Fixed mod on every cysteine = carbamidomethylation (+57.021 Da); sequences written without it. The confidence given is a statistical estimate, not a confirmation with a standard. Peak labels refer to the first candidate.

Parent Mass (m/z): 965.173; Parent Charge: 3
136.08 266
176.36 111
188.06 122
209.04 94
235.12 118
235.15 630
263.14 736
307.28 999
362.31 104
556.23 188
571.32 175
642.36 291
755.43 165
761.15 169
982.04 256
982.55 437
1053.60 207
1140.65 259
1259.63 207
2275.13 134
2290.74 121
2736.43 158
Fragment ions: b2 263.14, a2 235.15, y10 982.55, y6 642.36, Imm-Y 136.08, y12 1140.65, y20²⁺ 982.04, y25²⁺ 1259.63, y11 1053.60, PEDVD internal 556.23, y5 571.32, y7 755.43, y23-NH3 2275.13, PH internal 235.12
Proposed sequence: YVLPEDVDPHTVTSSLSAGGLLAVEAPR (prob. 90%)
Modifications: none
Share of listed intensity explained: 68%
Bonds covered: 9 of 27
Precursor neutral mass: 2892.497 Da
Residues the ladder does not order: Y1-V2, P4-D8, P9-L16, G19-L21, V24-R28

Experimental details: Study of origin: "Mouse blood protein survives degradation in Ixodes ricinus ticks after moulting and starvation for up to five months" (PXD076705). Material from Ixodes ricinus was analysed. The study asks whether mouse blood proteins taken up by Ixodes ricinus larvae persist through moulting into nymphs and during later starvation, which is relevant to alpha-Gal sensitisation by ticks. Larvae were fed on mice and moulted into nymphs, and pooled nymphs were analysed at 0, 10 and 20 weeks of starvation. Unfed larvae served as the negative control. Conditions of this sample: material: whole tick protein extract (pooled ticks). The proteins underwent trypsin digestion. Which instrument and fragmentation? Q Exactive HF and HCD.